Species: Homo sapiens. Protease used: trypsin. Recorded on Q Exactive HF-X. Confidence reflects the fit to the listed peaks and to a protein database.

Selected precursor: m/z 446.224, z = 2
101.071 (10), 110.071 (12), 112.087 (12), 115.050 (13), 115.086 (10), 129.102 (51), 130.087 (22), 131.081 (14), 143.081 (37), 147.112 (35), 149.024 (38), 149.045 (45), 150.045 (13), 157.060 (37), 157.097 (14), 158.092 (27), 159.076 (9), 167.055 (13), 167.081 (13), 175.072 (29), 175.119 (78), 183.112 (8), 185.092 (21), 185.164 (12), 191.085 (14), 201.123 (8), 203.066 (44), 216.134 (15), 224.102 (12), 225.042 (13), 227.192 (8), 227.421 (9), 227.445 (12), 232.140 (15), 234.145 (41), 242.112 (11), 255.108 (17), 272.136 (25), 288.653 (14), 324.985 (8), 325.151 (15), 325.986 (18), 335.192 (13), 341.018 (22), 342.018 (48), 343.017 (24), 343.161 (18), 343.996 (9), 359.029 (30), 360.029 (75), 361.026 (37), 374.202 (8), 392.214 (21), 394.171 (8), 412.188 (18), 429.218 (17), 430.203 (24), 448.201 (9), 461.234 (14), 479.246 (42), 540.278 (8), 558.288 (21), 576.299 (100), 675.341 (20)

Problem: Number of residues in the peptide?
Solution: Length: 9 residues.

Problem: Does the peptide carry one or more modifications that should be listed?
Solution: Nope.

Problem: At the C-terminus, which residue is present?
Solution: Lysine (K)

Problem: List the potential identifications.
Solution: SDIPSGTSK 0.99

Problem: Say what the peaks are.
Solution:
129.10  y1-H2O
130.09  y1-NH3
147.11  y1
175.07  a2
203.07  b2
216.13  y2-H2O
224.10  PSG-H2O internal
234.15  y2
242.11  PSG internal
288.65  y6 2+
335.19  y3
343.16  PSGT internal
374.20  y4-H2O
392.21  y4
461.23  y5-H2O
479.25  y5
558.29  y6-H2O
576.30  y6

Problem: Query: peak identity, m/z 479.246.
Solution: The peak at m/z 479.246 belongs to y5, i.e. the last 5 residues (SGTSK), charge 1+.

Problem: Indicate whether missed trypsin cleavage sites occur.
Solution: Count: 0.